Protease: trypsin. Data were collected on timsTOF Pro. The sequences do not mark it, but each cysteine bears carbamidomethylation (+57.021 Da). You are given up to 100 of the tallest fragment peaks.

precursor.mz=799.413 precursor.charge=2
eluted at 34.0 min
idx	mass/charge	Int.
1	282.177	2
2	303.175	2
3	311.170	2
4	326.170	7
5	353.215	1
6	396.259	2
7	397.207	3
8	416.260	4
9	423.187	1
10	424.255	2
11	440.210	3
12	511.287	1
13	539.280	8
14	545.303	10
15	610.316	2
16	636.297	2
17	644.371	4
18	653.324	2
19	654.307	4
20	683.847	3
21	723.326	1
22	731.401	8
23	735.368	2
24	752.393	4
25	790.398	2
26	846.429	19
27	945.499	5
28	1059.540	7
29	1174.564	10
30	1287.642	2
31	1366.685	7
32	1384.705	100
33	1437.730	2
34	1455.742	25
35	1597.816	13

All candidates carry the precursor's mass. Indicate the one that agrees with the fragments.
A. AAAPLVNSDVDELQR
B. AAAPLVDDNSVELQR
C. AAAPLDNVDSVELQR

Choice C (AAAPLDNVDSVELQR).

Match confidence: 99%
Assignments: 303.18 (y2) | 416.26 (y3) | 545.30 (y4) | 644.37 (y5) | 731.40 (y6) | 846.43 (y7) | 945.50 (y8) | 1059.54 (y9) | 1174.56 (y10) | 1287.64 (y11) | 1384.71 (y12) | 1455.74 (y13) | 311.17 (b4) | 424.26 (b5) | 539.28 (b6) | 653.32 (b7) | 752.39 (b8) | 1366.69 (y12-H2O) | 683.85 (y12-H2O++) | 1437.73 (y13-H2O) | 636.30 (b7-NH3) | 735.37 (b8-NH3) | 396.26 (a5) | 511.29 (a6) | 790.40 (precursor-H2O++) | 1597.82 (precursor) | 326.17 (int PLD) | 353.22 (int AAPL) | 397.21 (int APLD) | 440.21 (int PLDN) | 654.31 (int PLDNVD)